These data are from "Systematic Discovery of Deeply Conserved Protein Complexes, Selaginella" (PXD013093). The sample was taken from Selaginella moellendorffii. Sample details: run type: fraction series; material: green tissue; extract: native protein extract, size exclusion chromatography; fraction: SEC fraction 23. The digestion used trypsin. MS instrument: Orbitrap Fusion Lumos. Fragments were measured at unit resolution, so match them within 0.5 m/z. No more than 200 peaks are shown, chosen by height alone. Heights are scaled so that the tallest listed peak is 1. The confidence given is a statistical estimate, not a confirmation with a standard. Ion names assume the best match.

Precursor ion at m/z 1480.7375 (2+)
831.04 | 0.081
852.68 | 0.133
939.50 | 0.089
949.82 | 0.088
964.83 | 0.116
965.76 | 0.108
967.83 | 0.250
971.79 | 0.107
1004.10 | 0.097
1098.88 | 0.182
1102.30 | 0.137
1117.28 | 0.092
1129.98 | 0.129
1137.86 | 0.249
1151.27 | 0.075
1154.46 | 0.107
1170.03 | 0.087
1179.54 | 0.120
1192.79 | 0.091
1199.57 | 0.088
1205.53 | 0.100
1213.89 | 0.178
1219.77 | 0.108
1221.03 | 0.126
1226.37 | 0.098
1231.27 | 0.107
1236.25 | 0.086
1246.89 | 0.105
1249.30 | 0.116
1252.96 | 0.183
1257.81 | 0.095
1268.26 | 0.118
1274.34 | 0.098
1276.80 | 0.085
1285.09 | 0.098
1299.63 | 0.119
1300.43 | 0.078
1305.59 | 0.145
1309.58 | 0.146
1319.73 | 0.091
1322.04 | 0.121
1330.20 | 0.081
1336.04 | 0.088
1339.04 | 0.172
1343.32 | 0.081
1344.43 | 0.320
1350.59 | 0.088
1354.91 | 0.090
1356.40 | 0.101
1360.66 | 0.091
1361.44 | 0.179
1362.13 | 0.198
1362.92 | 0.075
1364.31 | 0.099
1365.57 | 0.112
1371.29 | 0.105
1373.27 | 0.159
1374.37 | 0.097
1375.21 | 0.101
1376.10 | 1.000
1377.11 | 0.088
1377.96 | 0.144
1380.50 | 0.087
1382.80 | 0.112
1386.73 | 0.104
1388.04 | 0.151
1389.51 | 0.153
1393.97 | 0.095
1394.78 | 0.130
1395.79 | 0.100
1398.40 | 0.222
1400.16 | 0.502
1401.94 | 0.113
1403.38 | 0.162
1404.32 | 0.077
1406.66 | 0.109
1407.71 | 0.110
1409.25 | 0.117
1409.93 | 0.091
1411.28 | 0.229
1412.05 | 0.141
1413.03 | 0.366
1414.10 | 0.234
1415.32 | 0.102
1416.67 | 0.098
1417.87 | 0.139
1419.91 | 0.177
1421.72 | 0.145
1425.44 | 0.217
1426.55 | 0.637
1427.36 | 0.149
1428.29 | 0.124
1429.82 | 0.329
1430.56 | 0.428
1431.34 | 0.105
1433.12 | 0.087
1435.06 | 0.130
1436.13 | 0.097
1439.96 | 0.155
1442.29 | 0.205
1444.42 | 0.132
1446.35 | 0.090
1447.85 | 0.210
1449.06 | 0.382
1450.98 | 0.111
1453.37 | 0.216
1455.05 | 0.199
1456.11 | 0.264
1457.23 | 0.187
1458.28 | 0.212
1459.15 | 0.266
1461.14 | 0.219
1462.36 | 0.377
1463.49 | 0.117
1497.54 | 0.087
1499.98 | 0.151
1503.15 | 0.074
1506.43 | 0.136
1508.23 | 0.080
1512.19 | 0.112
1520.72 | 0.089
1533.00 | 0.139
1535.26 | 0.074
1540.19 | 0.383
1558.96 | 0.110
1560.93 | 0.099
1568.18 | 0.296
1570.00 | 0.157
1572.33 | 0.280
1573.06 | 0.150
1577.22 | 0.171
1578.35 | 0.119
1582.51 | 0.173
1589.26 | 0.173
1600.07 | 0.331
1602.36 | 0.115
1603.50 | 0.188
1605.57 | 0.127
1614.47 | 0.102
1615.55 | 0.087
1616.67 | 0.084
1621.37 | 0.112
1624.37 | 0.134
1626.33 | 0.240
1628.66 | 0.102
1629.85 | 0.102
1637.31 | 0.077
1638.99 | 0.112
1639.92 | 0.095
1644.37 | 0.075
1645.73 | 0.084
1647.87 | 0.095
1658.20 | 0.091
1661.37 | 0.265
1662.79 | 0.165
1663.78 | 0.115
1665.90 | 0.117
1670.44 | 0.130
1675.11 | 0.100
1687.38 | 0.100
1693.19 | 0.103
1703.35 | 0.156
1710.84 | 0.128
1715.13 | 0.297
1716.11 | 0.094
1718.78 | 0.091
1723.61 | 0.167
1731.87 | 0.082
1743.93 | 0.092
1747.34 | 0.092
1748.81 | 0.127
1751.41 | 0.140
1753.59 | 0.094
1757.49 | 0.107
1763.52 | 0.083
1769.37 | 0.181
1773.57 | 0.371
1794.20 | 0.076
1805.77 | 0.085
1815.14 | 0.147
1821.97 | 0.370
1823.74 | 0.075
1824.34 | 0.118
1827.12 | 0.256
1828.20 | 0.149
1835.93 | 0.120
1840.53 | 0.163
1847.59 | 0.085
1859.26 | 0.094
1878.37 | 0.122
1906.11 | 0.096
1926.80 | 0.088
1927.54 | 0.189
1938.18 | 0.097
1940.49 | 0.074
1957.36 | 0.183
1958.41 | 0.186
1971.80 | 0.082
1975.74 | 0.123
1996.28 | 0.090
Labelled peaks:
- y7, 852.68
- y8, 967.83
- y10, 1137.86
- b12, 1246.89
- y11, 1252.96
- y26^2, 1430.56
- b14, 1449.06
- y14, 1600.07
- y15, 1715.13
- y15+i, 1716.11
- y16, 1828.20
Best hit: TLSSTAQTTIEIDSLFDGIDFNTTITR (confidence 0.90)
Modifications: none
Calculated monoisotopic mass: 2959.4662 Da
Precursor error: -2.0 ppm
Observed mass: 2959.460 Da
Order not shown by the fragments: L2-E11, L15-F16, G18-I19, F21-R27